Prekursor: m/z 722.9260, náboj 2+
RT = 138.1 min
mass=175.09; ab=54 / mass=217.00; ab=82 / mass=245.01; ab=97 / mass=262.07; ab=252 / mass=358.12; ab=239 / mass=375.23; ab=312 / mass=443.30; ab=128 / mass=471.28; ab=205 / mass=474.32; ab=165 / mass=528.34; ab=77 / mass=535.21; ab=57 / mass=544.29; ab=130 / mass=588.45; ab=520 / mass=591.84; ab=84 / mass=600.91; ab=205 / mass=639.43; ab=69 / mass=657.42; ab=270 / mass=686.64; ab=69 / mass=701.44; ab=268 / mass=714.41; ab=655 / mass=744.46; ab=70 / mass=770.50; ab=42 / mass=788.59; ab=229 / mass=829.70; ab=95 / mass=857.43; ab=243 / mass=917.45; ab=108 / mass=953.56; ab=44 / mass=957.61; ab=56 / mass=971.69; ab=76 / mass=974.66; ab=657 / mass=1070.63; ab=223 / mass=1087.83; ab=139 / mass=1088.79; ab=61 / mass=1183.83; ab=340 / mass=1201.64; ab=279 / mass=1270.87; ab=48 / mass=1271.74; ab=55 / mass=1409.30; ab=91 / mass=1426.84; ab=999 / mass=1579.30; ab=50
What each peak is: y9 = 974.66 | y5 = 588.45 | b11 = 1183.83 | y3 = 375.23 | b6 = 657.42 | y6 = 701.44 | y2 = 262.07 | b8 = 857.43 | b3 or y3-17 = 358.12 | y7 = 788.59 | b10 = 1070.63 | y11^2 = 600.91 | b4 = 471.28 | y4 = 474.32 | y10 = 1087.83 | y10^2 = 544.29 | a4 = 443.30 | y8 = 917.45 | b2 = 245.01 | y11-18^2 = 591.84 | a2 = 217.00 | b5 = 528.34 | b9 = 971.69 | b7 = 744.46 | b6-18 = 639.43 | y10 13C = 1088.79 | y10-18^2 = 535.21 | y9-17 = 957.61 | y1 = 175.09 | b12 = 1270.87 | b9-18 = 953.56 | y7-18 = 770.50
Putative peptide: MLLIGESLNVISR - 0.99
Modified residues: none | Molecular formula: C63H113N17O19S | Theoretical neutral mass: 1443.8119 Da | Precursor error: +17.6 ppm | Cleavages seen: 11 of 12 | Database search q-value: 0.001 | Protein match: Pterin-binding domain-containing protein (dnm_013350, A0A975BHW6) | Protein positions: 1-13

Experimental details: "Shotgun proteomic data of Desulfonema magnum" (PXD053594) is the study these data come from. The analysed material came from Desulfonema magnum str. Montpellier. Conditions of this sample: material: cells; medium: propionate; extract: whole-cell lysate, in-solution tryptic digest (shotgun). Digest: trypsin. Note that the instrument was Bruker Daltonics amaZon series. MS2 resolution: low (0.5 m/z tolerance).